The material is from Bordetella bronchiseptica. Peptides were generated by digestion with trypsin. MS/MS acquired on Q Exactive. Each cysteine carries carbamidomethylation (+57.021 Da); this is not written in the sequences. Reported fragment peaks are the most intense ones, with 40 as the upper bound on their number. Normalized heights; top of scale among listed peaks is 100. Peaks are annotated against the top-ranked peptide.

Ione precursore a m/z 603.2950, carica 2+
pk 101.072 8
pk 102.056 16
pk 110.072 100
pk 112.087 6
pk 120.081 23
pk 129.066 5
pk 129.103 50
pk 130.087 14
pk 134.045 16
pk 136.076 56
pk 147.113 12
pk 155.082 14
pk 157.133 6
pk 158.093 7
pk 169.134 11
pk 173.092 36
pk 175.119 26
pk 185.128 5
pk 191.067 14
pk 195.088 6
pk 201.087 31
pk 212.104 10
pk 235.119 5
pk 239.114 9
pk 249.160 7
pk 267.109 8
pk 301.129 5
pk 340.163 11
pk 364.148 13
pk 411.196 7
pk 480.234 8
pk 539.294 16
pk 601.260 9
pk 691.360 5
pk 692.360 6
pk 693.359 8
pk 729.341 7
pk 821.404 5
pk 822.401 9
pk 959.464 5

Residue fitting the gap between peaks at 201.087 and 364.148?
Peak-to-peak difference 163.061; matches tyrosine (Y), residue mass 163.063.

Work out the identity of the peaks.
y1 +D 134.045
y2 +G 191.067
y6 601.260
b2 +AE 201.087
b3 +Y 364.148
a2 173.092
PNQ internal 340.163
imm(Q) 101.072
imm(E) 102.056
imm(Y) 136.076

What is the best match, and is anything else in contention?
AEYLKPNQAGD
Conf.: 99%

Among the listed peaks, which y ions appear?
y1, y2 and y6.